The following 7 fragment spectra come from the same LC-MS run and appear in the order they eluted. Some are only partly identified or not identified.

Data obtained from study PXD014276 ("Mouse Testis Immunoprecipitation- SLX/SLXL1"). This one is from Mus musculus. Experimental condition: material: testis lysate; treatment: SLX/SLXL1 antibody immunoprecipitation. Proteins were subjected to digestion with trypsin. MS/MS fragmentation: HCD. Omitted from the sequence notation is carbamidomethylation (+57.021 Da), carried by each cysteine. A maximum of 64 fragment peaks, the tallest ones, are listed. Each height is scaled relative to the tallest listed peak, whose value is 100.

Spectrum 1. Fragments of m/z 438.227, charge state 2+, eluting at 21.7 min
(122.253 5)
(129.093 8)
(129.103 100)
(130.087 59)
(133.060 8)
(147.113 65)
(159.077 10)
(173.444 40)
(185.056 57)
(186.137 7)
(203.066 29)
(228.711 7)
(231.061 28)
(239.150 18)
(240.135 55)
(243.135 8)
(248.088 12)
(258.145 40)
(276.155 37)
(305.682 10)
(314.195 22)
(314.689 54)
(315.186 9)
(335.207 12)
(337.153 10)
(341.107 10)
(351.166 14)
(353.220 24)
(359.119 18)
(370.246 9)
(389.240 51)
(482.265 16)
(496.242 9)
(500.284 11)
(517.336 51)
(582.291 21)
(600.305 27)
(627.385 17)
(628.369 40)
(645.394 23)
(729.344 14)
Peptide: DDQKLEK (very strong)
Modified residues: none | Residues the ladder does not order: none
What each peak is:
y1-18: 129.103
y1-17: 130.087
y1: 147.113
a2: 203.066
b2: 231.061
int LE: 243.135
y2-18: 258.145
y2: 276.155
y5-18^2: 314.195
y5-17^2: 314.689
b3-18: 341.107
b3: 359.119
int QKL: 370.246
y3: 389.240
y4: 517.336
b5-18: 582.291
b5: 600.305
y5-18: 627.385
y5-17: 628.369
y5: 645.394
b6: 729.344

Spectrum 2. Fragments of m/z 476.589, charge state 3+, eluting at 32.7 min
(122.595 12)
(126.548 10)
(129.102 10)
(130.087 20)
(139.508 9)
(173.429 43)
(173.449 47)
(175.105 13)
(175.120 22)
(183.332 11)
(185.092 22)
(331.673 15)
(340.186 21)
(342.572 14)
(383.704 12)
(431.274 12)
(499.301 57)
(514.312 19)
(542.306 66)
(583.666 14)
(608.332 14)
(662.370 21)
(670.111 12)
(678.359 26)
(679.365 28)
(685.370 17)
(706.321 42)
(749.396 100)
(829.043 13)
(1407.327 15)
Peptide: RVASQHSYPLNR (strong)
Modified residues: none | Residues the ladder does not order: R1-Q5, P9-N11
What each peak is:
y1: 175.120
b6-17^2: 331.673
b6^2: 340.186
b7^2: 383.704
y4: 499.301
a5: 514.312
b5: 542.306
y5: 662.370
b6: 679.365
y6: 749.396

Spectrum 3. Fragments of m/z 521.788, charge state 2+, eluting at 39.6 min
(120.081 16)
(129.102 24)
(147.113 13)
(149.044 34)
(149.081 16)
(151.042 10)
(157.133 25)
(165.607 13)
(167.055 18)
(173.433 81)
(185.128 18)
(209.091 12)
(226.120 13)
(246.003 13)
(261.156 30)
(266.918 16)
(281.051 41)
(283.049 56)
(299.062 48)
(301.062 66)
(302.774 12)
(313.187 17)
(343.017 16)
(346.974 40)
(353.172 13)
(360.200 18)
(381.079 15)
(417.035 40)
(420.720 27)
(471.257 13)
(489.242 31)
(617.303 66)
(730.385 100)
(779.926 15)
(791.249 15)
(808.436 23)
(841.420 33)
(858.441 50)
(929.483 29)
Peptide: IAQLQENAR (very strong)
Modified residues: none | Residues the ladder does not order: N7-R9
What each peak is:
a2: 157.133
b2: 185.128
b3: 313.187
y3: 360.200
y7-18^2: 420.720
y4: 489.242
y5: 617.303
y6: 730.385
y7-17: 841.420
y7: 858.441
y8: 929.483

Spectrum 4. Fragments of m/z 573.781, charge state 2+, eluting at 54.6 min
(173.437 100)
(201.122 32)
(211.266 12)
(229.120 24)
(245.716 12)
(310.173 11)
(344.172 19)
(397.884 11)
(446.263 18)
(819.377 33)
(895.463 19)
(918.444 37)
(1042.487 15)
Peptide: VEVEEDGELK (strong)
Modified residues: none | Residues the ladder does not order: V1-E2, E4-D6, G7-K10
What each peak is:
a2: 201.122
b2: 229.120
b3-18: 310.173
y4: 446.263
y7: 819.377
y8: 918.444

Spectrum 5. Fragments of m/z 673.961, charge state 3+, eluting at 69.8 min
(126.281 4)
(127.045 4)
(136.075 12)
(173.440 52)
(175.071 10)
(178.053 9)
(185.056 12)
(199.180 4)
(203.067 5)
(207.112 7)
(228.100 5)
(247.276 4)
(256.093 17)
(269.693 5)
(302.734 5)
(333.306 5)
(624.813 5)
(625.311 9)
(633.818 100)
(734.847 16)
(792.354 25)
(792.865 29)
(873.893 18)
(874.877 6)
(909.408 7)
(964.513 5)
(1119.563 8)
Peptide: DSAYDSDPEYSSFQRPR (strong)
Modified residues: none | Residues the ladder does not order: D1-S2, S6-D7, P8-R17
What each peak is:
immonium Y: 136.075
a2: 175.071
b2-18: 185.056
b2: 203.067
b3-18: 256.093
y10-18^2: 624.813
y10^2: 633.818
y12^2: 734.847
y13^2: 792.354
y14^2: 873.893
y15^2: 909.408

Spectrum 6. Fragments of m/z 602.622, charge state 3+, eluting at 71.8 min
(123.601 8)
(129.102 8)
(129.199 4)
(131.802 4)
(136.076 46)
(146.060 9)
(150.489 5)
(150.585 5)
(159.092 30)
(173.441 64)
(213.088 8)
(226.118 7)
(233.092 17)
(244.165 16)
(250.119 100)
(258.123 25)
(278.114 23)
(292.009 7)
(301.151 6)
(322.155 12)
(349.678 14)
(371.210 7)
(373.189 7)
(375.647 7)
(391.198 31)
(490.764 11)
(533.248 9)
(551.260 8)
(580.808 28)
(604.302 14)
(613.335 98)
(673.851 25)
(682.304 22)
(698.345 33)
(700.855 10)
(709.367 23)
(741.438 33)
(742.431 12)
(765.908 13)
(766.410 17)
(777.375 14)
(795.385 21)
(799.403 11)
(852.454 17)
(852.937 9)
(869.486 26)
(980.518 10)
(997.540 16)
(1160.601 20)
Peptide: EGNLHMIPDTPPAEER (strong)
Modified residues: none | Residues the ladder does not order: E1-H5, P8-D9, P12-R16
What each peak is:
y5^2: 301.151
y6^2: 349.678
y7-18^2: 391.198
b5-18: 533.248
b5: 551.260
b6: 682.304
y6: 698.345
b7-18: 777.375
b7: 795.385
y7: 799.403

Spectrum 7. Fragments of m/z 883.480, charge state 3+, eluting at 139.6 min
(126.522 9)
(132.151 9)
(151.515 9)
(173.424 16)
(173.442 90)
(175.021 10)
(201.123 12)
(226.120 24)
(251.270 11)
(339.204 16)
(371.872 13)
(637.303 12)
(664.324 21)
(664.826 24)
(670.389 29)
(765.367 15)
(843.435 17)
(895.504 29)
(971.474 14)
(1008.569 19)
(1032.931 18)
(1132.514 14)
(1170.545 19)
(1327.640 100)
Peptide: TVPQLLAFPQLLPCVQGQESGPLR (weak)
What each peak is:
b2: 201.123
int PQL: 339.204
y12^2: 664.324
y12^2 13C: 664.826
int PQLLAF: 670.389
y8: 843.435
y12: 1327.640